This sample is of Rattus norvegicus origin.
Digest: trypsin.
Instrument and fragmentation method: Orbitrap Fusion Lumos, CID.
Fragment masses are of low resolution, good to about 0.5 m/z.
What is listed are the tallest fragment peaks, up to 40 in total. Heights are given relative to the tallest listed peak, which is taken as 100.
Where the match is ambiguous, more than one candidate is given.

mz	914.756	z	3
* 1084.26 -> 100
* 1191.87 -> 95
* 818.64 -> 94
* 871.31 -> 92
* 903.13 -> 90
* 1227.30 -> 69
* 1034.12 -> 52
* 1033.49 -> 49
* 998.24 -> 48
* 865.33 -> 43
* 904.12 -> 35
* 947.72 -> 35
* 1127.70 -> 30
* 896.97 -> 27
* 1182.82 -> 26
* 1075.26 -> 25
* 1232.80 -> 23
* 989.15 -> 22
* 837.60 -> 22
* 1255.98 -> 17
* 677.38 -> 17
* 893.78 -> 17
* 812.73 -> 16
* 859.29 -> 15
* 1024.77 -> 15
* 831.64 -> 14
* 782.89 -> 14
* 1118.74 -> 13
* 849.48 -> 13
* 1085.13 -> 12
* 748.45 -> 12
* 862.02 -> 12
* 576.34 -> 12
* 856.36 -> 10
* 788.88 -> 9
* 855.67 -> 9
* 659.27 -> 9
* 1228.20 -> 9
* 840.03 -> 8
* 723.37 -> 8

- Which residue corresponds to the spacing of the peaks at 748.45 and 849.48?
  The residue matching the gap of 101.03 is threonine (T), residue mass 101.05.

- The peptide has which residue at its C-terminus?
  Leucine or isoleucine, i.e. L/I.

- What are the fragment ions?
  y6 = 576.34; y7 = 677.38; y14-H2O++ = 723.37; y8 = 748.45; b12++ = 840.03; y9 = 849.48; b14++ = 947.72; b15-H2O++ = 989.15; b15++ = 998.24; b16++ = 1033.49; y19++ = 1034.12; b17-H2O++ = 1075.26; b17++ = 1084.26; b18-H2O++ = 1118.74; b18++ = 1127.70; b19-H2O++ = 1182.82; b19++ = 1191.87; b20++ = 1227.30; b21++ = 1255.98

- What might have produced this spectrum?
  (+229.16)-SDDELLDDFFHDQSTATSQAGTL 99%

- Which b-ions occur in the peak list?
  b12, b14, b15, b16, b17, b18, b19, b20 and b21.

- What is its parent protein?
  E3 ubiquitin-protein ligase HUWE1 (Huwe1, P51593), residues 2696 to 2718; it is shared, with other genes numbering 1.